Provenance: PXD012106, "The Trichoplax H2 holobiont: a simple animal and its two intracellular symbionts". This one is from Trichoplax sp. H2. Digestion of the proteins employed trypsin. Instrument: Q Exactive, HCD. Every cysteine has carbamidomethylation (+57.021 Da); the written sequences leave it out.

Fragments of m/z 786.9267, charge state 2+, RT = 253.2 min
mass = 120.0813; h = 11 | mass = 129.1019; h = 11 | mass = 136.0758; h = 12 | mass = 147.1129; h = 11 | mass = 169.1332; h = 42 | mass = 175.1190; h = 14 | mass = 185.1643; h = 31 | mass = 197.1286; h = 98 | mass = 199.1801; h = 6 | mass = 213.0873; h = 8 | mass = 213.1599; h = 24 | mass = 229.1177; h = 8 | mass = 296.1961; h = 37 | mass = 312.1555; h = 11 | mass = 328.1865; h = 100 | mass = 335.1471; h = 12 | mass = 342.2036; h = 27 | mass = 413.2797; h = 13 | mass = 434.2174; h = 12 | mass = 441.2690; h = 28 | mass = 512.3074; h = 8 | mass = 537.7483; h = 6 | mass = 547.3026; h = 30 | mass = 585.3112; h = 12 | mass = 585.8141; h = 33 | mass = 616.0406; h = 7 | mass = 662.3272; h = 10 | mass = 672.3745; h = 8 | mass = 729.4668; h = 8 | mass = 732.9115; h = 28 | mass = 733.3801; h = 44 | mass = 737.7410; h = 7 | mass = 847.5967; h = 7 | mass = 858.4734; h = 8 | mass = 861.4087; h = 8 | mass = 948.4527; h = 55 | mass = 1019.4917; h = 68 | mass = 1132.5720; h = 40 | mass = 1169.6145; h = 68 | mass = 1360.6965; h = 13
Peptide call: IVDLLASQADIVCR
Confidence in the match: 99%
Precursor error: +3.0 ppm | Backbone bonds with an ion: 10 of 13 | Order taken from the database: I1-V2, S7-A9
Fragment assignments: {"y1": 175.12, "a2": 185.16, "b2": 213.16, "int(DL)": 229.12, "b3": 328.19, "y2": 335.15, "int(DLL)": 342.20, "y3": 434.22, "b4": 441.27, "y4": 547.30, "y5": 662.33, "y8": 948.45, "y9": 1019.49, "y10": 1132.57, "y12": 1360.70}